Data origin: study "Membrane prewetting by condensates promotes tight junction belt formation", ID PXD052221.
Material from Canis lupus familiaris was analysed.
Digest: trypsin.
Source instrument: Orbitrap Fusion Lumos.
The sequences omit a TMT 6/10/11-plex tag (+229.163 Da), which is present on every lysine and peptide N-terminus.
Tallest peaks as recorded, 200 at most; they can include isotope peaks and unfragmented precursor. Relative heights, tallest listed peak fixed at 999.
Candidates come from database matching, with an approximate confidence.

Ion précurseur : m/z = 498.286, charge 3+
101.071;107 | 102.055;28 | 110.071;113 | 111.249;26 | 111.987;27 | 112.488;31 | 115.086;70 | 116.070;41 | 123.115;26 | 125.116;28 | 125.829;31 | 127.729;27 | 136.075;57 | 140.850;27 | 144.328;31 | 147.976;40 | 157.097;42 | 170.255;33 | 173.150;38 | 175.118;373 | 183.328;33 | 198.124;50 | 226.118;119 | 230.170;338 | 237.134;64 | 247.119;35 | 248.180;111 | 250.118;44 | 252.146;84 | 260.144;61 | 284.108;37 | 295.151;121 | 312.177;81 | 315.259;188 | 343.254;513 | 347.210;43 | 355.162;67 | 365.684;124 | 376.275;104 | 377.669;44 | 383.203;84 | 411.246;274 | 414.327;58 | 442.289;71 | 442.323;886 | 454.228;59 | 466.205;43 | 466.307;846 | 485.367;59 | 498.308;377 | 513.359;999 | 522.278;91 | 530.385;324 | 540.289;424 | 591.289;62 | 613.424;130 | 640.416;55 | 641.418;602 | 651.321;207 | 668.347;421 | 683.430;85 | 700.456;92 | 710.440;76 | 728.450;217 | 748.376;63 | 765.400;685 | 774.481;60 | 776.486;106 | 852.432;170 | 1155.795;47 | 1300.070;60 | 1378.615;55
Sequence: IVAQSPQEVHR
Estimated probability: 0.99
Modifications: only the fixed ones
Molecular formula: C62[13C]4H110N19[15N]O19
Explained intensity: 70%
Bonds covered: 10 of 10
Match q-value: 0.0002
Source protein: Ubiquitin-like modifier-activating enzyme 7 (UBA7, A0A8C0NL23)
Protein positions: 276-286
Observed mass: 1491.836 Da
Residues the ladder does not order: none
Fragment matches:
m/z 175.118: y1
m/z 312.177: y2
m/z 411.246: y3
m/z 540.289: y4
m/z 668.347: y5
m/z 765.400: y6
m/z 383.203: y6 2+
m/z 852.432: y7
m/z 343.254: b1
m/z 442.323: b2
m/z 513.359: b3
m/z 641.418: b4
m/z 728.450: b5
m/z 295.151: y2-NH3
m/z 522.278: y4-H2O
m/z 651.321: y5-NH3
m/z 748.376: y6-NH3
m/z 710.440: b5-H2O
m/z 315.259: a1
m/z 414.327: a2
m/z 485.367: a3
m/z 613.424: a4
m/z 700.456: a5
m/z 198.124: internal PQ-CO
m/z 226.118: internal PQ
m/z 237.134: internal VH
m/z 355.162: internal PQE
m/z 454.228: internal PQEV
m/z 591.289: internal PQEVH
m/z 101.071: immonium Q
m/z 102.055: immonium E
m/z 110.071: immonium H
m/z 230.170: whole tag